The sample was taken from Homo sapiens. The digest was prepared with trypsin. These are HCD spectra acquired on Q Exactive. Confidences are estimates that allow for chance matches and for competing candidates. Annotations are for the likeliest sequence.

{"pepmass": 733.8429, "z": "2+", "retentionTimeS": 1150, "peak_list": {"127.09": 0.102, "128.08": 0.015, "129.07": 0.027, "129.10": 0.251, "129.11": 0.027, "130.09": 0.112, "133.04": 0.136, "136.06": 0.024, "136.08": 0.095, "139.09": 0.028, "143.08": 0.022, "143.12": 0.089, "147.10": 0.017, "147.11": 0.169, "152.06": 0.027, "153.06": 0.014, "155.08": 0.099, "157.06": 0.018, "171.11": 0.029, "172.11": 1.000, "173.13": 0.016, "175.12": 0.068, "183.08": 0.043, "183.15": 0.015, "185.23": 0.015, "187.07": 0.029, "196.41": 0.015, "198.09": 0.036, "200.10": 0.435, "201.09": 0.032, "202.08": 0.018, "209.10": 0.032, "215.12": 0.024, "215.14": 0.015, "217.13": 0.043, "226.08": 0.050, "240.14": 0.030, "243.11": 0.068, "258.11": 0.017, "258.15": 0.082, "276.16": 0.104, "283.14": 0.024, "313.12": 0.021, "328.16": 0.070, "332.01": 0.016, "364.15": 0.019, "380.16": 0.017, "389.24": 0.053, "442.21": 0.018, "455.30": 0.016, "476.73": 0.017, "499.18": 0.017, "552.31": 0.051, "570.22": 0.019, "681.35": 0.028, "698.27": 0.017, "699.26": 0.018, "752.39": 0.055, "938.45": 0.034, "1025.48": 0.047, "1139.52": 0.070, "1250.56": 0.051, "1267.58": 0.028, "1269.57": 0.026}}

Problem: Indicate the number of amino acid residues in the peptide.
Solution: 13 amino acid residues.

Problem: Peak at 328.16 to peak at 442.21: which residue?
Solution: The separation is 114.05, consistent with asparagine (N) at residue mass 114.04.

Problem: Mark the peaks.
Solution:
147.11 y1
276.16 y2
389.24 y3
552.31 y4
681.35 y5
752.39 y6
938.45 y8
1025.48 y9
1139.52 y10
1267.58 y11
129.07 b1
200.10 b2
328.16 b3
442.21 b4
129.10 y1-H2O
130.09 y1-NH3
258.15 y2-H2O
1250.56 y11-NH3
698.27 b7-NH3
172.11 a2
183.08 int(EA-H2O)
187.07 int(GE)
201.09 int(EA)
202.08 int(NS)
215.12 int(QN-CO)
243.11 int(QN)
364.15 int(AEY)
136.08 imm Y

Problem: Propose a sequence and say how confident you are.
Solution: {"[Carbamidomethyl]-AAQNSGEAEYIEK": "85%"}

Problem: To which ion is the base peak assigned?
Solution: The peak at m/z 172.11 belongs to a2, i.e. the first 2 residues (AA), charge 1+, minus CO.

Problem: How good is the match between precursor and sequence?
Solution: m/z calculated: 733.8415. Resulting error: +1.9 ppm.